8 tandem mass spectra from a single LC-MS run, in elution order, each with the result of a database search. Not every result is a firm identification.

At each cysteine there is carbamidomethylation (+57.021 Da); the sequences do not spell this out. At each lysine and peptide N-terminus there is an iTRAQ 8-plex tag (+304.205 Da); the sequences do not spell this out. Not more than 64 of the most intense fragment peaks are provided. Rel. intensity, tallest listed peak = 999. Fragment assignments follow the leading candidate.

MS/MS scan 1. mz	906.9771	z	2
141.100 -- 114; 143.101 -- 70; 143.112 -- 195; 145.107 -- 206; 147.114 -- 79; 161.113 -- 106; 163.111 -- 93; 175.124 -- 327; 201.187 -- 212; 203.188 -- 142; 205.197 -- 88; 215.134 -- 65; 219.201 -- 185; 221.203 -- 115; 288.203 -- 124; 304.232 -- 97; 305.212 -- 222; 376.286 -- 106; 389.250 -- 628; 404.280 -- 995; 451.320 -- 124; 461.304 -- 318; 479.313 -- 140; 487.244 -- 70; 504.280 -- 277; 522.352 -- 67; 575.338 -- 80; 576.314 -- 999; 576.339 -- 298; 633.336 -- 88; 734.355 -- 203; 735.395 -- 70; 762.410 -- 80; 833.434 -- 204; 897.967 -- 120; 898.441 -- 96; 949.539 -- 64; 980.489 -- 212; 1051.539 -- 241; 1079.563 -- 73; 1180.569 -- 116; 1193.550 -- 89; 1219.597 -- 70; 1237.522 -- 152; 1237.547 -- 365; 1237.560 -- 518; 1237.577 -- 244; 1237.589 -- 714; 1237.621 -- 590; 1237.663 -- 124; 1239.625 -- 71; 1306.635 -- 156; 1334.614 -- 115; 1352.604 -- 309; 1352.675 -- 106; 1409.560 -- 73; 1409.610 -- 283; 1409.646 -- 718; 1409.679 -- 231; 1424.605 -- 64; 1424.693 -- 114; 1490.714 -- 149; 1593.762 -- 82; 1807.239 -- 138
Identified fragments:
y2: 288.203
y3: 389.250
y4: 504.280
y6: 734.355
y9: 1051.539
y10: 1180.569
y11: 1237.621
y13: 1409.646
b1: 404.280
b2: 461.304
b3: 576.339
b6: 833.434
b7: 980.489
b8: 1079.563
b11: 1424.693
y4-NH3: 487.244
y11-H2O: 1219.597
y12-H2O: 1334.614
a1: 376.286
prec-H2O++: 897.967
prec-NH3++: 898.441
intact tag: 305.212
What it could be:
#1 VGN(deam)GEAFVTEDTLR, probability 0.90
Molecular formula: C71[13C]7H125N20[15N]O28
Explained intensity: 44%
Neutral mass: 1811.940 Da

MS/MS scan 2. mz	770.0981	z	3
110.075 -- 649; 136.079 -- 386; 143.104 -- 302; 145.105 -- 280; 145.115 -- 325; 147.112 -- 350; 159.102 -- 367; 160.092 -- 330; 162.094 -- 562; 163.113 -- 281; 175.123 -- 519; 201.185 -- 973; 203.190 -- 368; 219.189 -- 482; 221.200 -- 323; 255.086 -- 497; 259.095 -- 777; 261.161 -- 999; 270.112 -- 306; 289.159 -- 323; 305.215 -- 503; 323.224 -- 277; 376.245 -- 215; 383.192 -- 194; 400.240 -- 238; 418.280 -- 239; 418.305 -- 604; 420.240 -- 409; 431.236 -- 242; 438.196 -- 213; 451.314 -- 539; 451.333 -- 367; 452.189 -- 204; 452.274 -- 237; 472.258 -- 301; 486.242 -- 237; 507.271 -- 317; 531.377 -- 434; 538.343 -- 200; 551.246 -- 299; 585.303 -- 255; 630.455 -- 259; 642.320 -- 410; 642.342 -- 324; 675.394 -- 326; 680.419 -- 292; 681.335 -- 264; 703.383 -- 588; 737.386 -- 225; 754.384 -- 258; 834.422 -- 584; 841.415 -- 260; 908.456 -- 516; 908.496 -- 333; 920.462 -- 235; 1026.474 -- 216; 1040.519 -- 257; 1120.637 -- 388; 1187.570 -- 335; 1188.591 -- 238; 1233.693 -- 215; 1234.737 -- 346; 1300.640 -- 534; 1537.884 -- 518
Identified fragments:
y1: 451.314
y4: 680.419
b1: 420.240
b2: 507.271
b4: 703.383
b5: 834.422
b6++: 486.242
b9: 1300.640
a4: 675.394
What it could be:
#1 DSPVMHITDLTIASAK isolated at M+1, probability 0.85
Molecular formula: C87[13C]14H171N25[15N]2O31S
Explained intensity: 16%
Neutral mass: 2307.272 Da (M+1 peak)

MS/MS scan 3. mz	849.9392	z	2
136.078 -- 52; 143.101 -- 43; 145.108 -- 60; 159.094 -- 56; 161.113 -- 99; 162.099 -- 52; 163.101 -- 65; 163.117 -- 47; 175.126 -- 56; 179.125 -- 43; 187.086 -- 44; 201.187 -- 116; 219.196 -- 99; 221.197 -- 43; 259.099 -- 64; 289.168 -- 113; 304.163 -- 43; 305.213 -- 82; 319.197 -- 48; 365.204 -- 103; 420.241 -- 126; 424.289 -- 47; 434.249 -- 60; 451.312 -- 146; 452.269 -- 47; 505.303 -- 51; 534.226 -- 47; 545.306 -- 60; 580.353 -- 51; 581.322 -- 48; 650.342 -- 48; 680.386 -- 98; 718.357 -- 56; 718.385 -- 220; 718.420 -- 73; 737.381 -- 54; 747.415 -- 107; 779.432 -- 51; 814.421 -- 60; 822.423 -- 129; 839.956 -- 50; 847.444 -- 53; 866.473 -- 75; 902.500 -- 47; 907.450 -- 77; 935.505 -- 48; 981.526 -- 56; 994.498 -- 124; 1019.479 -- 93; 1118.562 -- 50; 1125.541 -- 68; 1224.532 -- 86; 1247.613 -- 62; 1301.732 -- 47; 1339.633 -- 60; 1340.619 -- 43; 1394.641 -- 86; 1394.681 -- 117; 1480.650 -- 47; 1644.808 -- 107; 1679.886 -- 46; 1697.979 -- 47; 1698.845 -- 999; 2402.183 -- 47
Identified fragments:
y6: 718.385
y8: 1019.479
y9: 1118.562
y10: 1247.613
b2: 581.322
b3: 680.386
b4: 866.473
a1: 424.289
W immonium: 159.094
intact tag: 305.213
What it could be:
#1 FEVWN(deam)SSQLQR, probability 0.40
#2 FEVWNSSQLQ(deam)R, probability 0.40
Same sequence; the site is what is uncertain.
Neutral mass: 1697.864 Da

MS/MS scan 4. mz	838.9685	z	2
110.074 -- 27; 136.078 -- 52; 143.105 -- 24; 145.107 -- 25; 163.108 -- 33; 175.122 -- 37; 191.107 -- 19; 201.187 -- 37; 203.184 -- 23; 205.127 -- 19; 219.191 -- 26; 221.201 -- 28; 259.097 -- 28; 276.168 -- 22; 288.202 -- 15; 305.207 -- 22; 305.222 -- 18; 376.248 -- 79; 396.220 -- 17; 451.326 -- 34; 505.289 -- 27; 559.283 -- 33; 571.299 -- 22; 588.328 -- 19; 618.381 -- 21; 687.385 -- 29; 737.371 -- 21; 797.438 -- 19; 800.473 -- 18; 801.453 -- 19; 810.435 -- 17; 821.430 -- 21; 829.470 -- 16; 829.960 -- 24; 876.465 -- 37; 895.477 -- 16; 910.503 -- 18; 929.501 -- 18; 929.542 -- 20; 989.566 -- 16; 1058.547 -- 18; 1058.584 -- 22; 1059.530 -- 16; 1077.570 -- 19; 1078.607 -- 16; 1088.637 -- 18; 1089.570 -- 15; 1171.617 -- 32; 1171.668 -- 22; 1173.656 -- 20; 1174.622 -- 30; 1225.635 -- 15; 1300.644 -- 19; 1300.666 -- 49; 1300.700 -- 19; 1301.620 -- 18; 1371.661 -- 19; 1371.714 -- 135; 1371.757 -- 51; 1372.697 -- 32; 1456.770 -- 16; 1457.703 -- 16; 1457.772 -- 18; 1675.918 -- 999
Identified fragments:
y1: 175.122
y2: 288.202
y4: 588.328
y5: 687.385
y6: 800.473
y8: 1058.547
y9: 1171.668
y10: 1300.700
b1: 376.248
b2: 505.289
b3: 618.381
b5: 876.465
y4-NH3: 571.299
prec-H2O++: 829.470
prec-NH3++: 829.960
H immonium: 110.074
Y immonium: 136.078
What it could be:
#1 AELEEIVHYLR isolated at M+1, probability 0.99
Molecular formula: C69[13C]7H122N19[15N]O22
Explained intensity: 18%
Neutral mass: 1675.922 Da (M+1 peak)

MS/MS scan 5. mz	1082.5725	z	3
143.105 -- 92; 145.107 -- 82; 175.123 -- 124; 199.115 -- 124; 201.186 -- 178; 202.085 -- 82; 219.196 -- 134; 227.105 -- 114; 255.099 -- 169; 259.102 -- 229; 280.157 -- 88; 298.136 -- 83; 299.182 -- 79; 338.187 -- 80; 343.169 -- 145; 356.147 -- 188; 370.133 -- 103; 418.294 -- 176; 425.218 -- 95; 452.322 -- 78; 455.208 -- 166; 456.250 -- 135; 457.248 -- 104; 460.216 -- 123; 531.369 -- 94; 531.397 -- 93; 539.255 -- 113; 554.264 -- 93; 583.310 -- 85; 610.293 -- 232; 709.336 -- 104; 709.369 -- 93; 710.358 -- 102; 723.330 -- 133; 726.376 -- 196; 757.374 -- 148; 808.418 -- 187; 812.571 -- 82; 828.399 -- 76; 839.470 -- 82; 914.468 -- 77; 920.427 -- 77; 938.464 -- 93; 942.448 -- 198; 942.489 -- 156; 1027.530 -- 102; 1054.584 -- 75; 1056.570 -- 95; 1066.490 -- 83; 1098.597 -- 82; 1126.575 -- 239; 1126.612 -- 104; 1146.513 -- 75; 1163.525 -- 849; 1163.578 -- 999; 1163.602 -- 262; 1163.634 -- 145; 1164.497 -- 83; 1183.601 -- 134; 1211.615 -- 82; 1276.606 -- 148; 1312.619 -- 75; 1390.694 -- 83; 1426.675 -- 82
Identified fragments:
y2: 338.187
y3: 425.218
y4: 539.255
y5: 610.293
y6: 709.369
y7: 808.418
y10: 1163.578
y12: 1390.694
internal PEE: 356.147
internal IIDN: 456.250
What it could be:
#1 RPSIANLAGENSIIDNLPEEVVANSYR, probability 0.90
Molecular formula: C133[13C]7H229N40[15N]O47
Explained intensity: 24%
Neutral mass: 3244.696 Da
Termini: one end was not made by the enzyme

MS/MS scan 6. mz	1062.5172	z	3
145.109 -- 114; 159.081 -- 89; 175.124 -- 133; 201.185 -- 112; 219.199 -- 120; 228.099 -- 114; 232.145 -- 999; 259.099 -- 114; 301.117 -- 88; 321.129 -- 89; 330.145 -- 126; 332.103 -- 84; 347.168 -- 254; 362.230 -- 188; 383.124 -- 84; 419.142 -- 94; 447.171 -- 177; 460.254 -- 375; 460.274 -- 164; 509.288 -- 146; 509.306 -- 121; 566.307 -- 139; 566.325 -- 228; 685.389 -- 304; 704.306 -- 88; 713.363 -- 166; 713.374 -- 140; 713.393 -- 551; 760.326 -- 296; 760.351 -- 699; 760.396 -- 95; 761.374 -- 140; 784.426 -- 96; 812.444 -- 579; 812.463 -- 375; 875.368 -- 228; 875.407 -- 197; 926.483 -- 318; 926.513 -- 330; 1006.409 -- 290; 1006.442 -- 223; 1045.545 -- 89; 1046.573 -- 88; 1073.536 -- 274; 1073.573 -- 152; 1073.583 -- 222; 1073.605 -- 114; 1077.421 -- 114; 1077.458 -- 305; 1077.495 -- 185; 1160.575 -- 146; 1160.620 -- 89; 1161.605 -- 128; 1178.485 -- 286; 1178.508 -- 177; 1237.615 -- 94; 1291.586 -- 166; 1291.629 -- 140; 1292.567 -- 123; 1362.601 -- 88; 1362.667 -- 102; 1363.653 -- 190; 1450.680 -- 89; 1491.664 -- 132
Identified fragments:
y7: 761.374
y24+++: 875.407
b8: 1046.573
b9: 1161.605
b11-NH3: 1362.667
What it could be:
#1 SAPANPFGDAFSGPEM(ox)WARLTADPTTR isolated at M+2, probability 0.50
#2 SAPAN(deam)PFGDAFSGPEM(ox)WARLTADPTTR isolated at M+1, probability 0.05
Deamidation and a 13C precursor both add about 1 Da.
Neutral mass: 3184.530 Da (M+2 peak)

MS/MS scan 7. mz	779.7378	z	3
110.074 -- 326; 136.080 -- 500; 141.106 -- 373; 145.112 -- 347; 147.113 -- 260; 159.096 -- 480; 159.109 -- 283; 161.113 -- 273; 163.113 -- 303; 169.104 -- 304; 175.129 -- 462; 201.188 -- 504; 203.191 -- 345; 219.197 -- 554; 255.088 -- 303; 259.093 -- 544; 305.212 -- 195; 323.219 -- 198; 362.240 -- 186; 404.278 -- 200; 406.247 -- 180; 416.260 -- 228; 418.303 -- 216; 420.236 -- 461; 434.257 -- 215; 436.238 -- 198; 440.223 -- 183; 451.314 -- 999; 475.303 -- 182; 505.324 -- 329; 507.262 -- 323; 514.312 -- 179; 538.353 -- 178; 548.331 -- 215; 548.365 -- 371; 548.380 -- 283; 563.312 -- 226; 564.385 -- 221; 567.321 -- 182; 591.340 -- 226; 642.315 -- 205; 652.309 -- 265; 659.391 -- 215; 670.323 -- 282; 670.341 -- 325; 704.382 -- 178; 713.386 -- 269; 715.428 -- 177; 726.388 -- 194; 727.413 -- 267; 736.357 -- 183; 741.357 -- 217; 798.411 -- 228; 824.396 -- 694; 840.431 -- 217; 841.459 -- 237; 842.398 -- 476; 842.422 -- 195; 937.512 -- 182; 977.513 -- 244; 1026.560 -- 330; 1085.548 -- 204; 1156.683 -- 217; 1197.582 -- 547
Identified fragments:
y4: 416.260
y6: 726.388
y7: 840.431
y10: 1197.582
y14++: 798.411
b1: 420.236
b2: 507.262
b3: 670.341
b4: 741.357
b5: 842.422
b7: 1026.560
b3-H2O: 652.309
b5-H2O: 824.396
b6-H2O: 937.512
intact tag: 305.212
What it could be:
#1 DSYATLALGNWNYFAAVR isolated at M+1, probability 0.99
Molecular formula: C101[13C]7H158N27[15N]O30
Explained intensity: 24%
Neutral mass: 2336.192 Da (M+1 peak)

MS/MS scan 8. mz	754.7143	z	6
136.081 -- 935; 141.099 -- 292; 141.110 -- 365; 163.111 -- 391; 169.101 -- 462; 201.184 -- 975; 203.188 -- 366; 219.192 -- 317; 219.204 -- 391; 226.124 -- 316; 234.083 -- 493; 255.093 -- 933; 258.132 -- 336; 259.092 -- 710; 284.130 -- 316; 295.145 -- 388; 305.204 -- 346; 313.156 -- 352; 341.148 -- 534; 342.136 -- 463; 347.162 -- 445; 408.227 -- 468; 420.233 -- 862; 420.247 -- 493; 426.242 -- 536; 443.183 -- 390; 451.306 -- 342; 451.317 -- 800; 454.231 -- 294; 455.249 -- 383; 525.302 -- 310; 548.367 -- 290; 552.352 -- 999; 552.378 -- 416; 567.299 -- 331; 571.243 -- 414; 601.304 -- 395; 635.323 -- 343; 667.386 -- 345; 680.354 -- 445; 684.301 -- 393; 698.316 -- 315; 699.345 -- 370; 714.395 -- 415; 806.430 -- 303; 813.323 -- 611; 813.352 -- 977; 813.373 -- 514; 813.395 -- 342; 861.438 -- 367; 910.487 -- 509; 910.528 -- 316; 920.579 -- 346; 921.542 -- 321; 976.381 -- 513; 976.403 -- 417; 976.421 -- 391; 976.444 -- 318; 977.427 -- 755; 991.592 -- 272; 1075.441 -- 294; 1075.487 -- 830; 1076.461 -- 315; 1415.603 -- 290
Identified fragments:
y1: 451.317
y3: 667.386
y6: 910.528
b1: 420.233
b4: 813.352
b5: 976.421
b6: 1075.487
b10: 1415.603
What it could be:
#1 DYN(deam)DYVPADGIIFFIAPEDTQIPAGSIGGGTLGVSDTK, probability 0.60
Neutral mass: 4522.242 Da

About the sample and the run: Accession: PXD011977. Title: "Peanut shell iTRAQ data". Species: Arachis hypogaea. The sample: run type: fraction series; material: shell; extract: high-pH reversed-phase peptide fraction; itraq channels: mixed treatment conditions. Digestion: trypsin. Instrument = TripleTOF 5600.